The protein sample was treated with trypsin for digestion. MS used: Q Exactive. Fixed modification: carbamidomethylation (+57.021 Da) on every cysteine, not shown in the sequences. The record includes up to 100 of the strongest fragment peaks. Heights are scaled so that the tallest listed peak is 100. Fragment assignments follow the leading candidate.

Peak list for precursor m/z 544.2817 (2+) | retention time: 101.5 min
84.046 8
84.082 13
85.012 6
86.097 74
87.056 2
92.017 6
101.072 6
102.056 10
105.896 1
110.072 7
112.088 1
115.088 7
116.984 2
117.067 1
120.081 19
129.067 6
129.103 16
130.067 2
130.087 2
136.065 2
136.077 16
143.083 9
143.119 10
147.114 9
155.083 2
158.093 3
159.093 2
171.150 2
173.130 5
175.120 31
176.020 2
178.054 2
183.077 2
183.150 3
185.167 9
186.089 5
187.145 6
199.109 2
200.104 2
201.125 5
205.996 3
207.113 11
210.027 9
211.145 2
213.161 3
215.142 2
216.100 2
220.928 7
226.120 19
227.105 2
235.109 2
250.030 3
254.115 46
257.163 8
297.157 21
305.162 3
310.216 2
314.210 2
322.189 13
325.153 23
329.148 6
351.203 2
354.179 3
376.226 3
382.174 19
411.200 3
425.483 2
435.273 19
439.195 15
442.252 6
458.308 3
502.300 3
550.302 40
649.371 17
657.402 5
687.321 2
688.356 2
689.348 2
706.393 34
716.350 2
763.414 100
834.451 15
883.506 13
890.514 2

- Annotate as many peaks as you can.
  175.120 = y1+ | 322.189 = y2+ | 435.273 = y3+ | 550.302 = y4+ | 649.371 = y5+ | 706.393 = y6+ | 763.414 = y7+ | 834.451 = y8+ | 183.077 = b2+ | 254.115 = b3+ | 325.153 = b4+ | 382.174 = b5+ | 439.195 = b6+ | 158.093 = y1-NH3+ | 305.162 = y2-NH3+ | 84.046 = a1+ | 155.083 = a2+ | 226.120 = a3+ | 297.157 = a4+ | 354.179 = a5+ | 411.200 = a6+ | 115.088 = internal-AA-CO | 129.067 = internal-AG | 143.083 = internal-AA | 186.089 = internal-AGG | 200.104 = internal-AAG | 329.148 = internal-GGVD | 86.097 = imm(L/I) | 101.072 = imm(Q) | 112.088 = imm(R-NH3) | 120.081 = imm(F)

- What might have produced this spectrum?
  [Gln->pyro-Glu]-QAAAGGVDLFR (99%)

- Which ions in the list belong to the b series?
  b2, b3, b4, b5 and b6.

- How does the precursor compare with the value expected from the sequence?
  Referenced to the computed m/z of 544.2802, the error is +2.8 ppm.

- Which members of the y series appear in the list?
  y1, y2, y3, y4, y5, y6, y7 and y8.

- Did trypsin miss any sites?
  Count: 0.